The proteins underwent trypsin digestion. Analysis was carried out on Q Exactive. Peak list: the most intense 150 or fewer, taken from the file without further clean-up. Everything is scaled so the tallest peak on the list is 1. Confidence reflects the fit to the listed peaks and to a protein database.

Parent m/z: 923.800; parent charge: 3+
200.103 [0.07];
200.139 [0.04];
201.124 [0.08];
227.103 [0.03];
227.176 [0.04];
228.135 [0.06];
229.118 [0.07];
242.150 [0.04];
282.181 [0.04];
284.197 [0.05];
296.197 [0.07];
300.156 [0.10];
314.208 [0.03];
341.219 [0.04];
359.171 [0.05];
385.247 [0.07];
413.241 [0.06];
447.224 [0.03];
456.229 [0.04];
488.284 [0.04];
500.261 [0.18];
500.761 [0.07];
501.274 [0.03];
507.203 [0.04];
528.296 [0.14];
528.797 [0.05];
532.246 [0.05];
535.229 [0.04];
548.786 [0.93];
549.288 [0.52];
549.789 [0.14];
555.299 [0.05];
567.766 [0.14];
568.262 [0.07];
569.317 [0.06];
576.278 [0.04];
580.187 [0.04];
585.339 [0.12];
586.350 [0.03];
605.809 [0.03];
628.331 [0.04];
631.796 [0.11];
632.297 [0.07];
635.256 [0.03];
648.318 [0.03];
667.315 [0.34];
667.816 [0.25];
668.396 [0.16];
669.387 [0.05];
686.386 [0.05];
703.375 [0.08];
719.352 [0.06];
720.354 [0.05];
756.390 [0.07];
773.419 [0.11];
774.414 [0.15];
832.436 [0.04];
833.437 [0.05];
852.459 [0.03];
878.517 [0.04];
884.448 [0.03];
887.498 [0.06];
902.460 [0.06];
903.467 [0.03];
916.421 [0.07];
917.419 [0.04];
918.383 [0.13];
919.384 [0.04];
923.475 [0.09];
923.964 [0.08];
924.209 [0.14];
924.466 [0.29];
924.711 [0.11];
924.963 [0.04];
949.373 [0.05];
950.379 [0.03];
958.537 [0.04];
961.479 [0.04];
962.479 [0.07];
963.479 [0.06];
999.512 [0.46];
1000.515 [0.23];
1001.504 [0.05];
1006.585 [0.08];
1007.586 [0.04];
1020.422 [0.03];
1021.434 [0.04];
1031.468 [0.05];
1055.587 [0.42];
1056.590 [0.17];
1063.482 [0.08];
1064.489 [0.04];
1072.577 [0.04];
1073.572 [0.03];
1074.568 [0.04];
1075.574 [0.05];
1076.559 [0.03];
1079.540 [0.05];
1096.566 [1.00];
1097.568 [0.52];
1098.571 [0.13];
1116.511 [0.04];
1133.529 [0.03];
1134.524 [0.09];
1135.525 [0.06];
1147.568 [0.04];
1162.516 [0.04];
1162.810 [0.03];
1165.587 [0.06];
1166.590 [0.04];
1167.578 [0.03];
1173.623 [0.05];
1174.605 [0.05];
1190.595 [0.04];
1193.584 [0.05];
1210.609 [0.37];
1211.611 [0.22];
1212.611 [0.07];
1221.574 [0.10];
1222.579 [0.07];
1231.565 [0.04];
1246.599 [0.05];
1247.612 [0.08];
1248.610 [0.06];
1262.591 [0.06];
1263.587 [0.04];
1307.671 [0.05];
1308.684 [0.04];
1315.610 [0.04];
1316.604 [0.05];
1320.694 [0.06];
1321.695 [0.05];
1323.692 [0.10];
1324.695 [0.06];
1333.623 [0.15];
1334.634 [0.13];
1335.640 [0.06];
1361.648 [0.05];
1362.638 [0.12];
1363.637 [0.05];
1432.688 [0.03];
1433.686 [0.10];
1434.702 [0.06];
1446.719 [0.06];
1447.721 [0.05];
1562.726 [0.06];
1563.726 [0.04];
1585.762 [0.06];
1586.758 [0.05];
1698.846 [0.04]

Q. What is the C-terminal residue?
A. Arginine, written R.

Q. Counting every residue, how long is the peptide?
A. A total of 25 residues.

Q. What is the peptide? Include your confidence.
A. LSLADQQC[Carbamidomethyl]FAQALLNPPESTPALER
Chance of being right: 0.99

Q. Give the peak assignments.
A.
- 488.284: y4
- 585.339: y5
- 686.386: y6
- 773.419: y7
- 902.460: y8
- 999.512: y9
- 1096.566: y10
- 548.786: y10²⁺
- 1210.609: y11
- 605.809: y11²⁺
- 1323.692: y12
- 201.124: b2
- 314.208: b3
- 385.247: b4
- 628.331: b6
- 756.390: b7
- 916.421: b8
- 1063.482: b9
- 1134.524: b10
- 1262.591: b11
- 1333.623: b12
- 1446.719: b13
- 884.448: y8-H2O
- 1079.540: y10-NH3
- 1193.584: y11-NH3
- 296.197: b3-H2O
- 1116.511: b10-H2O
- 1315.610: b12-H2O
- 1316.604: b12-NH3
- 200.103: AQ internal
- 200.139: LN-CO internal
- 227.103: PE internal
- 227.176: LL internal
- 228.135: LN internal
- 282.181: PAL internal
- 300.156: LAD internal
- 341.219: LLN internal
- 507.203: QC[Carbamidomethyl]FA internal
- 549.288: y10²⁺ M+1
- 549.789: y10²⁺ M+2
- 586.350: y5 M+1
- 903.467: y8 M+1
- 917.419: b8 M+1
- 1000.515: y9 M+1
- 1001.504: y9 M+2
- 1064.489: b9 M+1
- 1097.568: y10 M+1
- 1098.571: y10 M+2
- 1135.525: b10 M+1
- 1211.611: y11 M+1
- 1212.611: y11 M+2
- 1263.587: b11 M+1
- 1324.695: y12 M+1
- 1334.634: b12 M+1
- 1335.640: b12 M+2
- 1447.721: b13 M+1

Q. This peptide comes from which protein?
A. DUF1778 domain-containing protein (GPY51_05535, A0A6L9JPL8), residues 55 to 79.

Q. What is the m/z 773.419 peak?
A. The peak at m/z 773.419 is the ion y7, which here means the last 7 residues (STPALER), charge 1+.

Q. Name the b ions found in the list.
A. b2, b3, b4, b6, b7, b8, b9, b10, b11, b12 and b13.